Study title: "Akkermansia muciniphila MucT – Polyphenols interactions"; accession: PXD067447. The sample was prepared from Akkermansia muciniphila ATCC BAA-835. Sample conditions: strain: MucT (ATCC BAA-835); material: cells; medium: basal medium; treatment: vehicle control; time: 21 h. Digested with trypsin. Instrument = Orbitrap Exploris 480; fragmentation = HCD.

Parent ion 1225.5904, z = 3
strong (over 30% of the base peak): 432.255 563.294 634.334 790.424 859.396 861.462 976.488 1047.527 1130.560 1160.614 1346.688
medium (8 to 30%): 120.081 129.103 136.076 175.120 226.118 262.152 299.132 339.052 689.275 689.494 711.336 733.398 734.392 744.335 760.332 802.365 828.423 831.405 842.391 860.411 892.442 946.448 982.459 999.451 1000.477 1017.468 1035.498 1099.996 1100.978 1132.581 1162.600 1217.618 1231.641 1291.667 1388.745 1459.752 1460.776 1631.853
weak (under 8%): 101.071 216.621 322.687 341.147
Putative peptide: VAESGMNAVSAISGCGPAYMFTALDALADAGVAMGLSR
ID confidence: 90%
Monoisotopic mass: 3673.7249 Da | Mass error: +6.7 ppm | Explained intensity: 72% | Bond coverage: 20 of 37 | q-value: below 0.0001 | Measured neutral mass: 3673.749 Da | Residues whose order the peaks leave open: V1-A8, S13-F21, T22-A23, G35-L36
Peak labels:
imm. F 120.081
imm. Y 136.076
y_1 175.120
internal GPA 226.118
y_2 262.152
y_4 432.255
y_5 563.294
y_6 634.334
y_7 733.398
b_8 760.332
y_8 790.424
a_9 831.405
b_9 859.396
y_9 861.462
b_10 946.448
y_10 976.488
b_11-H2O 999.451
b_11 1017.468
y_11 1047.527
b_12 1130.560
y_12 1160.614
y_13 1231.641
y_14 1346.688
y_15 1459.752
y_17 1631.853